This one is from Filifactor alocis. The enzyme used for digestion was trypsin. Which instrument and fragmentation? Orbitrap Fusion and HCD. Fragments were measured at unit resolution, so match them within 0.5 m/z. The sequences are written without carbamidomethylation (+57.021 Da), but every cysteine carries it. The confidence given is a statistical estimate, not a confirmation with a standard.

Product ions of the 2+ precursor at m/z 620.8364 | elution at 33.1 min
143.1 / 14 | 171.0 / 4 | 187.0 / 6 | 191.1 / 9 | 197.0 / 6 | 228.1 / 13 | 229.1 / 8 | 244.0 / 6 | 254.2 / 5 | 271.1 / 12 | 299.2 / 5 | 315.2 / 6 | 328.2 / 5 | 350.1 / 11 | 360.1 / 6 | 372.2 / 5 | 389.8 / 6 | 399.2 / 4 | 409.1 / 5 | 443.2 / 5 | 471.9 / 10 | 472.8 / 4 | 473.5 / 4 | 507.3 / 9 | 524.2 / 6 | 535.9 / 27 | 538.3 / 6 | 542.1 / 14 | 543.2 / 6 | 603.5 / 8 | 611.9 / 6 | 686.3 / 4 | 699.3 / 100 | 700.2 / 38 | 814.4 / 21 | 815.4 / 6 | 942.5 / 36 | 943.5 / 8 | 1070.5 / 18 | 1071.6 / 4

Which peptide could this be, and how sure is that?
#1 GLGAGADPEIGRK	99%

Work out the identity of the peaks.
699.3 -> y6 | 700.2 -> y6+i | 942.5 -> y9 | 535.9 -> y11(2+) | 814.4 -> y7 | 1070.5 -> y11 | 143.1 -> a2 | 542.1 -> b7 | 228.1 -> b3 | 271.1 -> a4 | 350.1 -> y6(2+) | 471.9 -> y9(2+) | 507.3 -> y10(2+) | 943.5 -> y9+i | 611.9 -> parent-H2O(2+) | 360.1 -> y3 | 543.2 -> b7+i | 524.2 -> b7-H2O | 815.4 -> y7+i | 443.2 -> y8(2+) | 409.1 -> b6-H2O | 299.2 -> b4 | 328.2 -> a5 | 171.0 -> b2 | 1071.6 -> y11+i

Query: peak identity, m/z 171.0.
Identity of m/z 171.0: b2 - the first 2 residues (GL), charge 1+.

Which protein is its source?
Cell division protein FtsZ (ftsZ, D6GRV7), residues 69 to 81.